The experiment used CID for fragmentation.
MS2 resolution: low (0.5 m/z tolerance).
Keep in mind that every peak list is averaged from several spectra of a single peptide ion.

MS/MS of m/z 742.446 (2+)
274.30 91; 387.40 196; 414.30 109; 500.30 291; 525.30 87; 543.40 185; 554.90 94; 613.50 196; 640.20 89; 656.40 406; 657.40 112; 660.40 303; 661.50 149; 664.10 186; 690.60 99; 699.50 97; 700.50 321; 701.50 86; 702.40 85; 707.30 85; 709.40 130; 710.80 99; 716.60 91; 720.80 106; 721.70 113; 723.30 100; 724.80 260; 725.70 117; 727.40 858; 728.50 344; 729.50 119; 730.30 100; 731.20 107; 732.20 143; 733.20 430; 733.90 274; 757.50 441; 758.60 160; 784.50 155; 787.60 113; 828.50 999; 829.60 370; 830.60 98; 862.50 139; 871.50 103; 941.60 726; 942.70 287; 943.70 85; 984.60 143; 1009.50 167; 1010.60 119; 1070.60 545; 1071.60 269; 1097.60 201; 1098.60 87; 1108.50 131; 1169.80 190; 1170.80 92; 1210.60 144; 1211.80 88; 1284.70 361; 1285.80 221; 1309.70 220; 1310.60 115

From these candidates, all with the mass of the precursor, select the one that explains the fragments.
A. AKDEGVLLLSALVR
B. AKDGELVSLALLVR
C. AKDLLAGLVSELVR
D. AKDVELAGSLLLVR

D
Ion types: b and y; matched: 8 for A, 10 for B, 10 for C and 22 for D.

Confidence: near certain, 99%
Matched peaks: y2 (274.30) | y3 (387.40) | b4 (414.30) | y4 (500.30) | b5-H2O (525.30) | b5 (543.40) | y5 (613.50) | b6 (656.40) | b6 isotope (657.40) | y6 (700.50) | y6 isotope (701.50) | b7-H2O (709.40) | b7 (727.40) | b7 isotope (728.50) | precursor-H2O++ (733.20) | y7 (757.50) | y7 isotope (758.60) | b8 (784.50) | y8 (828.50) | y8 isotope (829.60) | b9 (871.50) | y9 (941.60) | y9 isotope (942.70) | b10 (984.60) | y10 (1070.60) | y10 isotope (1071.60) | b11 (1097.60) | b11 isotope (1098.60) | y11 (1169.80) | y11 isotope (1170.80) | b12 (1210.60) | y12 (1284.70) | y12 isotope (1285.80) | b13 (1309.70) | b13 isotope (1310.60)